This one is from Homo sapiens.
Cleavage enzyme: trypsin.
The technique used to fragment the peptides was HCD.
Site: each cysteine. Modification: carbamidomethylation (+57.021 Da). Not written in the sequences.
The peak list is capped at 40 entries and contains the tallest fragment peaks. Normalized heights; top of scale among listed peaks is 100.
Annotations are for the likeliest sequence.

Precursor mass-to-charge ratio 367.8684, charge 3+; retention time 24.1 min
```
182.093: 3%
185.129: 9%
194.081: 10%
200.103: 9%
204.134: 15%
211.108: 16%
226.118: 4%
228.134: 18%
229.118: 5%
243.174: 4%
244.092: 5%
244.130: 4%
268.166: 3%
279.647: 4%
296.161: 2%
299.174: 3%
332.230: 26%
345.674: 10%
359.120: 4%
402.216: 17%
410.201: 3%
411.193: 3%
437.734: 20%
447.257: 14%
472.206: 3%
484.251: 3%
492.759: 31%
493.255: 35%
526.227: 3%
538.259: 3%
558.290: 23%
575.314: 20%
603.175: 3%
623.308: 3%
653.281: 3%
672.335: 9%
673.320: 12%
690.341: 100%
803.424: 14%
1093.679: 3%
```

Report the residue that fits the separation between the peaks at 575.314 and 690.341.
The separation is 115.027, consistent with aspartate (D) at residue mass 115.027.

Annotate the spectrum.
204.134 = y2 +GK, 332.230 = y3 +K, 447.257 = y4 +D, 575.314 = y5 +Q, 690.341 = y6 +D, 345.674 = y6++, 803.424 = y7 +I, 402.216 = y7++, 437.734 = y8++ +A, 228.134 = b2 +VQ, 299.174 = b3 +A, 558.290 = y5-NH3, 279.647 = y5-NH3++, 672.335 = y6-H2O, 673.320 = y6-NH3, 492.759 = y9-H2O++, 493.255 = y9-NH3++, 211.108 = b2-NH3, 185.129 = AI internal, 200.103 = QA internal, 229.118 = ID internal, 244.092 = DQ internal, 244.130 = DK internal, 359.120 = DQD internal, 472.206 = IDQD internal

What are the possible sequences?
#1 VQAIDQDKGK 0.99

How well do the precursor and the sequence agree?
The calculated m/z is 367.8681, so the error is +0.7 ppm.

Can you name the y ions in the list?
y2, y3, y4, y5, y6, y7 and y8.